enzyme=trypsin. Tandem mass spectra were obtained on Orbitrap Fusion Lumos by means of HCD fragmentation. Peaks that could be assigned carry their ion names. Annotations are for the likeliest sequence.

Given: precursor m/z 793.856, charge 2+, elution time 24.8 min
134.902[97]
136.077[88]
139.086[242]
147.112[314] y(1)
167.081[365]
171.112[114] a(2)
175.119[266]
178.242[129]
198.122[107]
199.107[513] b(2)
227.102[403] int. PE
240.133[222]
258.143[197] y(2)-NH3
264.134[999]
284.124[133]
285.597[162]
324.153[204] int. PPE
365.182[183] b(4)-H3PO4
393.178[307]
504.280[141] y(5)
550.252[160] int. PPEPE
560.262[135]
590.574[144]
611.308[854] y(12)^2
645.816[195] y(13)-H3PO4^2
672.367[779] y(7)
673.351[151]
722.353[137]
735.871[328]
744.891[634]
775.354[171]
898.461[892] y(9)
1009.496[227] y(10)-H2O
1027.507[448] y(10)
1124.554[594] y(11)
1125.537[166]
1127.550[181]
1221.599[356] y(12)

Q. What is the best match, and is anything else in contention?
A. TPS[+79.9663]PPEPEPAGTAQK
Match probability: 98%

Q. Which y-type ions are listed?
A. y1, y5, y7, y9, y10, y11 and y12.

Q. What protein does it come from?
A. Breast carcinoma-amplified sequence 1 homolog (Bcas1, Q80YN3), residues 523 to 537.

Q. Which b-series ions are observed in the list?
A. b2.